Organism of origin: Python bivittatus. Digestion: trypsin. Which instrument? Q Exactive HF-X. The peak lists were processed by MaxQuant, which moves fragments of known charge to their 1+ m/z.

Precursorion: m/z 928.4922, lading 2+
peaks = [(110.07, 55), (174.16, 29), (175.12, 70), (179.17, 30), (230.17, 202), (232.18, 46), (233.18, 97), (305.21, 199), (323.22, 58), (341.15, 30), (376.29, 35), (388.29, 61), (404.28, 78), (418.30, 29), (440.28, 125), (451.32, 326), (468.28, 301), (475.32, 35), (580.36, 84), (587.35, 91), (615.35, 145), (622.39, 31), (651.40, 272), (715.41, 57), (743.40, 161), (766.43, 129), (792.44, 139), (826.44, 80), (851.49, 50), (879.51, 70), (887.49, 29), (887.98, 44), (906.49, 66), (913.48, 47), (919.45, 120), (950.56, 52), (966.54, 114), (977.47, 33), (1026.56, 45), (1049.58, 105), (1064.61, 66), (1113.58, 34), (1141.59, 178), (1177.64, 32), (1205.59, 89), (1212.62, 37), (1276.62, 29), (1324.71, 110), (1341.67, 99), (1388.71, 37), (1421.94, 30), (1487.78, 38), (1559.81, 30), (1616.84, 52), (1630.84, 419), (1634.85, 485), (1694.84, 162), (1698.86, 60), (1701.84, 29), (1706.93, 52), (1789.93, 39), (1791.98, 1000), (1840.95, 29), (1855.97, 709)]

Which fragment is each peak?
  451.32 y_1
  580.36 y_2
  651.40 y_3
  766.43 y_4
  879.51 y_5
  966.54 y_6
  1113.58 y_7
  1388.71 y_9
  468.28 b_1
  615.35 b_2
  743.40 b_3
  977.47 b_5
  1205.59 b_7
  1276.62 b_8
  1049.58 y_7-CH4SO
  1177.64 y_8-CH4SO
  1324.71 y_9-CH4SO
  826.44 b_4-CH4SO
  913.48 b_5-CH4SO
  1026.56 b_6-CH4SO
  1141.59 b_7-CH4SO
  1212.62 b_8-CH4SO
  1341.67 b_9-CH4SO
  440.28 a_1
  587.35 a_2
  715.41 a_3
  1855.97 precursor
  305.21 whole tag

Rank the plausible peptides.
1) (tmtpro)-YFQM(ox)SLDAEK(tmtpro) (0.99)

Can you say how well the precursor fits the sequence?
The calculated m/z is 928.4914, so the error is +0.8 ppm.